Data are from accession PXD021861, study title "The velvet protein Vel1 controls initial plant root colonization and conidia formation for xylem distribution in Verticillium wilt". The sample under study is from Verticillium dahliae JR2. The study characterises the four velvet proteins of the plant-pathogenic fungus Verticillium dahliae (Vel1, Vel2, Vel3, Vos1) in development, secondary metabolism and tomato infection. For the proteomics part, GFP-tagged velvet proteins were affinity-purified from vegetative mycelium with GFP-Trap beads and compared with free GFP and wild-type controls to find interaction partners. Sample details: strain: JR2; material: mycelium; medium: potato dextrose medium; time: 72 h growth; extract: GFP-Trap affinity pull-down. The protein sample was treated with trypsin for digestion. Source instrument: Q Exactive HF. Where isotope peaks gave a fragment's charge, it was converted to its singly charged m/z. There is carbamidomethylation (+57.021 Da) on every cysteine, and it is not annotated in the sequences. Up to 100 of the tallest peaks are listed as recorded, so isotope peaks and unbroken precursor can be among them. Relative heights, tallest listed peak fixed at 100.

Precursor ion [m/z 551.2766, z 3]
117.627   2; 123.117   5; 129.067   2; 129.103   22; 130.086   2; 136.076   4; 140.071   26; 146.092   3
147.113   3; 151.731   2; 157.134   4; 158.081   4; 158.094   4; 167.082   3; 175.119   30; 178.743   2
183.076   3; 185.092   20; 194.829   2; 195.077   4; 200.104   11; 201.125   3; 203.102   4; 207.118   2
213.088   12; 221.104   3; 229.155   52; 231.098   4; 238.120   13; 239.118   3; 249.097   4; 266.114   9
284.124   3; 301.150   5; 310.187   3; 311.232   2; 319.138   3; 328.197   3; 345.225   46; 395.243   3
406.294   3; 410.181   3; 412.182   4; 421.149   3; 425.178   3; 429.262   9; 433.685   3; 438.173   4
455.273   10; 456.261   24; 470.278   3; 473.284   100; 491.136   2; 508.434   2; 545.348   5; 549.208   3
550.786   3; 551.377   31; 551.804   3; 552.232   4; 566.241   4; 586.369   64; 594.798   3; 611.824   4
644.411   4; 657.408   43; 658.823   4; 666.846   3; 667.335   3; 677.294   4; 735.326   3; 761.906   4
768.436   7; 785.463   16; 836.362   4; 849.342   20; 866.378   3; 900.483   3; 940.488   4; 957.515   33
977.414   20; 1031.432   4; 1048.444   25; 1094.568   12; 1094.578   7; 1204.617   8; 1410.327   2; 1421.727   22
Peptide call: ETAQQHGDQALQGLR
Certainty: near certain, 99%
PTMs: none; Theoretical neutral mass: 1650.8074 Da; Precursor error: +0.3 ppm; Protein: Uncharacterized protein (BJF96_g1840, A0A2J8DXG3); Location: 118-132; Species: Verticillium dahliae; Precursor neutral mass: 1650.808 Da
Assigned peaks: 473.284 y_4, 586.369 y_5, 345.225 y_3, 657.408 y_6, 957.515 y_9, 175.119 y_1, 1048.444 b_10-H2O, 456.261 y_4-NH3, 1421.727 y_13, 849.342 b_8-H2O, 977.414 b_9-H2O, 785.463 y_7, 1094.568 y_10, 213.088 b_2-H2O, 200.104 internal AQ, 455.273 y_4-H2O, 1204.617 y_11-H2O, 768.436 y_7-NH3, 301.150 internal TAQ, 940.488 y_9-NH3, 203.102 a_2, 412.182 b_4-H2O, 231.098 b_2, 438.173 internal QHGD, 158.094 y_1-NH3, 677.294 b_6-H2O, 611.824 y_11 2+, 667.335 y_12-NH3 2+, 900.483 y_8, 666.846 y_12-H2O 2+, 328.197 y_3-NH3, 284.124 b_3-H2O, 425.178 b_8-H2O 2+